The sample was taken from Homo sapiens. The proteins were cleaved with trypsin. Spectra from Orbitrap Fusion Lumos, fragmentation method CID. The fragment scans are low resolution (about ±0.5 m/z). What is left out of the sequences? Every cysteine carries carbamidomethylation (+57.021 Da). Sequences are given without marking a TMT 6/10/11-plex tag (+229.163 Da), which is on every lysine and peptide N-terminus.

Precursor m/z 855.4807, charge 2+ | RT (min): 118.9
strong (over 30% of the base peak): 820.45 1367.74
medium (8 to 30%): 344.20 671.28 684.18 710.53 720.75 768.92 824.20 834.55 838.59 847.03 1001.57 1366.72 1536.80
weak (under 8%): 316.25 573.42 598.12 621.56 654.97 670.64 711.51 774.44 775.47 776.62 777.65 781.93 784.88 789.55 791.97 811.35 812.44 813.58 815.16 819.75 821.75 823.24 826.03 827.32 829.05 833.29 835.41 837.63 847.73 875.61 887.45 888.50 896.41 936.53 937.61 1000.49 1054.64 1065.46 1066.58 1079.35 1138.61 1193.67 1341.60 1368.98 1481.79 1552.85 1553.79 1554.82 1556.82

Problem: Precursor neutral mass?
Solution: 1708.947 Da, obtained as 2 × (m/z − 1.00728).

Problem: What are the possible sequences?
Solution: NPGFEIIHGLLDR
Confidence: firm
Also possible: none found

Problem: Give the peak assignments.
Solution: 316.25 a1; 344.20 b1; 573.42 y5; 684.18 y12²⁺; 710.53 y6; 711.51 y6 iso1; 768.92 b12²⁺; 774.44 b5; 887.45 b6; 888.50 b6 iso1; 936.53 y8; 1000.49 b7; 1366.72 y12

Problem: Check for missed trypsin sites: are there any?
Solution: Zero.

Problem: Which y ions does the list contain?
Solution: y5, y6, y8 and y12.